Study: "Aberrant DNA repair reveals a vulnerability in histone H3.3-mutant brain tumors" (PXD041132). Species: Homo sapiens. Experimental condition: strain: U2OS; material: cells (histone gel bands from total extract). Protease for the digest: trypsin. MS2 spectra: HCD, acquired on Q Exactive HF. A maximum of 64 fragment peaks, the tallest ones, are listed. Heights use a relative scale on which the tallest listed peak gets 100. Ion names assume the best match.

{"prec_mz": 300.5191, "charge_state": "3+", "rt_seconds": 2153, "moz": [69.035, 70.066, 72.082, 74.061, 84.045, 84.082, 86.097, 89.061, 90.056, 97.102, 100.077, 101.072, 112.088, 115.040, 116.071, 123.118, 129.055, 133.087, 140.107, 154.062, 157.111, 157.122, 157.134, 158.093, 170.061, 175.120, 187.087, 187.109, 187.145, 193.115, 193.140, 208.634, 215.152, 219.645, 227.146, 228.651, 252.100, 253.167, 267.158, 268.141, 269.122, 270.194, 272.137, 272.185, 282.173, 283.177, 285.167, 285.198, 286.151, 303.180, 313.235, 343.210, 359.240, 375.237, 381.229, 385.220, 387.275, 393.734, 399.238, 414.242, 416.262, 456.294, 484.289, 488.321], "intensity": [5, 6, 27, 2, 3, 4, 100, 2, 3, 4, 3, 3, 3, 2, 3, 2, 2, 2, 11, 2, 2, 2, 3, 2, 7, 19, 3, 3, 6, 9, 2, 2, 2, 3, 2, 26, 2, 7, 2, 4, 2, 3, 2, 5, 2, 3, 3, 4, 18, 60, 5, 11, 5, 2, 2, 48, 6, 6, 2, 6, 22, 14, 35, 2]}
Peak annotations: 175.120 y1 | 303.180 y2 | 416.262 y3 | 208.634 y3^2 | 393.734 y6^2 | 270.194 b2 | 385.220 b3 | 193.115 b3^2 | 484.289 b4 | 158.093 y1-NH3 | 285.167 y2-H2O | 286.151 y2-NH3 | 399.238 y3-NH3 | 253.167 b2-NH3 | 456.294 a4 | 272.137 RD internal | 72.082 imm(V) | 84.045 imm(Q-NH3) | 86.097 imm(L/I) | 101.072 imm(Q) | 112.088 imm(R-NH3)
Assignment: LRDVLQR 99%
Molecular formula: C38H70N14O11; Monoisotopic mass: 898.5348 Da; Precursor error: +0.7 ppm; Intensity explained: 69%; Bond coverage: 6 of 6; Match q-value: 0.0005; Protein: Zinc finger CCCH-type antiviral protein 1-like (ZC3HAV1L, Q96H79); Protein positions: 37-43; Measured neutral mass: 898.535 Da